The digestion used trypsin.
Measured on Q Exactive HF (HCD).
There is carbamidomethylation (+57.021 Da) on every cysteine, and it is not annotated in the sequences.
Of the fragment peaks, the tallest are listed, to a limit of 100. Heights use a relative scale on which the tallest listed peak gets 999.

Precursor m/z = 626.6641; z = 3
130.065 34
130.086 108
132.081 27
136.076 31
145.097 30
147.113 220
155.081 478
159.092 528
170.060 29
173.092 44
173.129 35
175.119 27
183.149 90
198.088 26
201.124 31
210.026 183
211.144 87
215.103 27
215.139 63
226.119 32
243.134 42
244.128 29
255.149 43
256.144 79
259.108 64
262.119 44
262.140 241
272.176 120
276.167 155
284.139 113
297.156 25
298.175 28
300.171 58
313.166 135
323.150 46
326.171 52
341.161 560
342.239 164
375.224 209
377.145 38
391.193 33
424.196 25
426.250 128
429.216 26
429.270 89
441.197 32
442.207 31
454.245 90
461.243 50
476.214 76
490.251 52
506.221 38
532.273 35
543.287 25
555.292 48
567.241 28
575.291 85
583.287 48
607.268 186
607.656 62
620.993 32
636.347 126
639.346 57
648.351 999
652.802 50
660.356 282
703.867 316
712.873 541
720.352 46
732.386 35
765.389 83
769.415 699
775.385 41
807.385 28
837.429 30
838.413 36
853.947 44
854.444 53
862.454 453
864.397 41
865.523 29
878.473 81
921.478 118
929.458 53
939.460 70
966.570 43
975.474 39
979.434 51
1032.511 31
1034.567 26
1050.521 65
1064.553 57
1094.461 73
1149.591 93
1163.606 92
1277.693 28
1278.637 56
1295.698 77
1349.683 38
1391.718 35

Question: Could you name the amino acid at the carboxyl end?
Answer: Lysine, i.e. K.

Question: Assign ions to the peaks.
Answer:
- 147.113: y1 +K
- 262.140: y2 +D
- 375.224: y3 +L
- 490.251: y4 +D
- 660.356: y6 +GL
- 775.385: y7 +N(deam)
- 929.458: y9 +GP
- 543.287: y10^2+ +R
- 1295.698: y12 +PL
- 648.351: y12^2+
- 712.873: y13^2+ +E
- 769.415: y14^2+ +L
- 862.454: y15^2+ +W
- 607.656: y16^3+ +P
- 155.081: b2 +GP
- 341.161: b3 +W
- 454.245: b4 +L
- 583.287: b5 +E
- 130.086: y1-NH3
- 244.128: y2-H2O
- 1277.693: y12-H2O
- 639.346: y12-H2O^2+
- 703.867: y13-H2O^2+
- 853.947: y15-NH3^2+
- 323.150: b3-H2O
- 313.166: a3
- 426.250: a4
- 555.292: a5
- 620.993: precursor-NH3^3+
- 183.149: internal PL-CO
- 211.144: internal PL
- 215.139: internal LE-CO
- 243.134: internal LE
- 256.144: internal PW-CO
- 272.176: internal WL-CO
- 284.139: internal PW
- 300.171: internal WL
- 429.216: internal WLE
- 636.347: internal PLRGPN(deam)
- 159.092: imm. W
- 854.444: y15-NH3^2+ isotope

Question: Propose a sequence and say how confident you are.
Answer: {"GPWLEPLRGPN(deam)GLDLDK": "99%"}